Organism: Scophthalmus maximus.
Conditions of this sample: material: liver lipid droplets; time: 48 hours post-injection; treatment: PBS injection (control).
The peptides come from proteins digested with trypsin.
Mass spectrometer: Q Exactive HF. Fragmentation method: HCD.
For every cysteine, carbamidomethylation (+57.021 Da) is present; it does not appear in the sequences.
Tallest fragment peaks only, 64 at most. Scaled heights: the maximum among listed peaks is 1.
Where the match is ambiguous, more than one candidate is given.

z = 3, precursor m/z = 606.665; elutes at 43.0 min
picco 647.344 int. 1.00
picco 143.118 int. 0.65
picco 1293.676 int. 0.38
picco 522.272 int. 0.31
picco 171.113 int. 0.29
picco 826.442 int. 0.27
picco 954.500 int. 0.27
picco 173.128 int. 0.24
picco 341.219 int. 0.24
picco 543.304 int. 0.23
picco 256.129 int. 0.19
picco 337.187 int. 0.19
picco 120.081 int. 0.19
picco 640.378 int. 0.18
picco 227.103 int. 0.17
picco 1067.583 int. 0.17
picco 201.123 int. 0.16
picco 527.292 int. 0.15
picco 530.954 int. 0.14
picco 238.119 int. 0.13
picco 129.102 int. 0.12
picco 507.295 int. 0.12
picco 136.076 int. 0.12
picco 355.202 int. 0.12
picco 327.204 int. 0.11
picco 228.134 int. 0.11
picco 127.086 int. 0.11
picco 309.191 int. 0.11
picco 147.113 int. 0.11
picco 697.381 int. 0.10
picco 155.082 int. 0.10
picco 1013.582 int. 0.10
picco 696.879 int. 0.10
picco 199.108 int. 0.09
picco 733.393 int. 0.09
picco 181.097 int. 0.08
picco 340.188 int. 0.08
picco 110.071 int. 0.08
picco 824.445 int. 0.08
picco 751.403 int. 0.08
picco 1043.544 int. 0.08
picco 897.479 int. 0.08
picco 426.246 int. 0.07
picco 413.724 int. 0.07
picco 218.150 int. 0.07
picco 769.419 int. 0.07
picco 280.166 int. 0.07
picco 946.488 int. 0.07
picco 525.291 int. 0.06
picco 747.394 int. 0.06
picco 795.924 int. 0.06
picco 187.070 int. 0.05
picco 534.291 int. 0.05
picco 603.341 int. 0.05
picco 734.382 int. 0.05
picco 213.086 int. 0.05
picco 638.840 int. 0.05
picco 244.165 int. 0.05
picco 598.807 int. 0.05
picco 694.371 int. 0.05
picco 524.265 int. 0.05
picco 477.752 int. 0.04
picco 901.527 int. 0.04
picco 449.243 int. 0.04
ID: GLGPTVPELGAGELTAHAK
Conf.: almost certain
PTMs: none | Bond coverage: 15 of 18 | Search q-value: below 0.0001 | Order taken from the database: G1-L2, P7-E8, A16-H17
Fragment ions: 147.113 -> y1, 218.150 -> y2, 426.246 -> y4, 527.292 -> y5, 640.378 -> y6, 769.419 -> y7, 826.442 -> y8, 413.724 -> y8²⁺, 897.479 -> y9, 449.243 -> y9²⁺, 954.500 -> y10, 477.752 -> y10²⁺, 1067.583 -> y11, 534.291 -> y11²⁺, 1293.676 -> y13, 647.344 -> y13²⁺, 696.879 -> y14²⁺, 747.394 -> y15²⁺, 795.924 -> y16²⁺, 530.954 -> y16³⁺, 824.445 -> y17²⁺, 171.113 -> b2, 228.134 -> b3, 751.403 -> b8, 129.102 -> y1-H2O, 201.123 -> y2-NH3, 525.291 -> y11-H2O²⁺, 507.295 -> b6-H2O, 733.393 -> b8-H2O, 143.118 -> a2, 127.086 -> internal-GP-CO, 155.082 -> internal-GP, 181.097 -> internal-PT-H2O, 187.070 -> internal-GE, 199.108 -> internal-PT, 227.103 -> internal-PE, 238.119 -> internal-GPT-H2O, 256.129 -> internal-GPT, 340.188 -> internal-PEL, 110.071 -> imm. H, 697.381 -> y14²⁺ 13C